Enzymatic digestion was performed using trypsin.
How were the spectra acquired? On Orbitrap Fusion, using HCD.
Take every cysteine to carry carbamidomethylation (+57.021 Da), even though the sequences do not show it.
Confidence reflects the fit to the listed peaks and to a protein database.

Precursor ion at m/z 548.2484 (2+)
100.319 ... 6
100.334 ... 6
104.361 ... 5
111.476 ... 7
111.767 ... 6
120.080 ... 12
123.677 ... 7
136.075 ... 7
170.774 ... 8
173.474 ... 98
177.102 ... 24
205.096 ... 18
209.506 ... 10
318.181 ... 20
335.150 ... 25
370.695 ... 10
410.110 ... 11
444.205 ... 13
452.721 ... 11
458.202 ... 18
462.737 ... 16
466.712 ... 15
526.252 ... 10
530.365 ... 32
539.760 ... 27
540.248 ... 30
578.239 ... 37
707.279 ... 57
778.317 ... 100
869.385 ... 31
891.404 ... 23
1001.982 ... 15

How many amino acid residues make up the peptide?
Peptide length = 9 residues.

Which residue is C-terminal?
It is arginine (R).

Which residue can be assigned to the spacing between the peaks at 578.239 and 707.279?
The residue matching the gap of 129.040 is glutamate (E), residue mass 129.043.

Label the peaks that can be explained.
778.317: y(6), 707.279: y(5), 578.239: y(4), 335.150: y(2), 177.102: a(2), 891.404: y(7), 318.181: b(3), 205.096: b(2), 120.080: imm. F

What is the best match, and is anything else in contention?
GFLAEQDCR
Probability correct: 0.99

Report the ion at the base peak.
The peak at m/z 778.317 belongs to y(6), i.e. the last 6 residues (AEQDCR), charge 1+.

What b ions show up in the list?
b2 and b3.

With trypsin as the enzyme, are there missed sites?
Count: 0.